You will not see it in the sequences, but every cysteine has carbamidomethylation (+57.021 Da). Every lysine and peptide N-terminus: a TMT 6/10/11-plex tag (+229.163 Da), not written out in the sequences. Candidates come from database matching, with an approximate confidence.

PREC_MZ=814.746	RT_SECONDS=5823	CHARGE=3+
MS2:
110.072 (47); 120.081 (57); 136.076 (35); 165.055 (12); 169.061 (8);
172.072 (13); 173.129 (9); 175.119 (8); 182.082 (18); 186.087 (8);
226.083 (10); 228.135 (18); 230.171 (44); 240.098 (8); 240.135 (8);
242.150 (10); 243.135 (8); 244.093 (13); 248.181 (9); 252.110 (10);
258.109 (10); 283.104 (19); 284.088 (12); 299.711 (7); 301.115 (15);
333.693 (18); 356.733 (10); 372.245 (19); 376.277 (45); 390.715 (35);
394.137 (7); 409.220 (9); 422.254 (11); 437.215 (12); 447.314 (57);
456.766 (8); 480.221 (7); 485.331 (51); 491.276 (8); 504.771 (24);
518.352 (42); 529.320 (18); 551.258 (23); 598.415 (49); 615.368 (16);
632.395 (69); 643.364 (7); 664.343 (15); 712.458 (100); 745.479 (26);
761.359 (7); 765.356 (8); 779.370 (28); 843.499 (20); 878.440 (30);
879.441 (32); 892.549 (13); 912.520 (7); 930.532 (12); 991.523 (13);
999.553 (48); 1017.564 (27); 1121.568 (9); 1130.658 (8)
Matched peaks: Imm-Y at 136.076, y1+ at 182.082, whole tag at 230.171, b2+ at 372.245, b3+ at 485.331, b4+ at 598.415, b5+ at 712.458, b6+ at 843.499, b7-H2O+ at 912.520, b7+ at 930.532, b8-H2O+ at 999.553, b8+ at 1017.564, b9+ at 1130.658
Best match: AAIINMSSILGSIQGNTDGGMY
Confidence: probable
Mods: only the fixed ones
Theoretical neutral mass: 2441.2133 Da
Matched intensity: 32%
Backbone bonds with an ion: 9 of 21
Protein match: LD36273p (sni, Q9W3H4)
Residues: 146-167
Protein's organism: Drosophila melanogaster
Precursor neutral mass: 2441.216 Da
Specificity: one end was not made by the enzyme

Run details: Organism: Drosophila melanogaster. Digested with trypsin. Fragmentation by HCD.